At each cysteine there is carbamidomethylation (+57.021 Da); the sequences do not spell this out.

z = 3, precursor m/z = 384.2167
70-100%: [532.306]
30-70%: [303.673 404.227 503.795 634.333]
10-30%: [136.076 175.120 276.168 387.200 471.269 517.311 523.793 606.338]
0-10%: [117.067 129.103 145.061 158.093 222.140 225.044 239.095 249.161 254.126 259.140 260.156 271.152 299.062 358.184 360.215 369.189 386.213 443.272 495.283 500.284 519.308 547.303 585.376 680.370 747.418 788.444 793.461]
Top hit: SGGRLYLQTR
Match confidence: secure
PTMs: none
Elemental formula: C49H83N17O15
Theoretical neutral mass: 1149.6255 Da
From protein: DNA replication licensing factor MCM7 (MCM7, P33993)
Peak assignments: 175.120 = y1+ | 276.168 = y2+ | 404.227 = y3+ | 517.311 = y4+ | 680.370 = y5+ | 793.461 = y6+ | 503.795 = y8++ | 532.306 = y9++ | 145.061 = b2+ | 358.184 = b4+ | 471.269 = b5+ | 634.333 = b6+ | 747.418 = b7+ | 158.093 = y1-NH3+ | 259.140 = y2-NH3+ | 386.213 = y3-H2O+ | 387.200 = y3-NH3+ | 500.284 = y4-NH3+ | 495.283 = y8-NH3++ | 523.793 = y9-NH3++ | 117.067 = a2+ | 443.272 = a5+ | 606.338 = a6+ | 271.152 = internal GGR | 136.076 = Imm-Y

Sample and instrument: This sample is of Homo sapiens origin. Proteins were proteolysed with trypsin. Precursor fragmentation: HCD.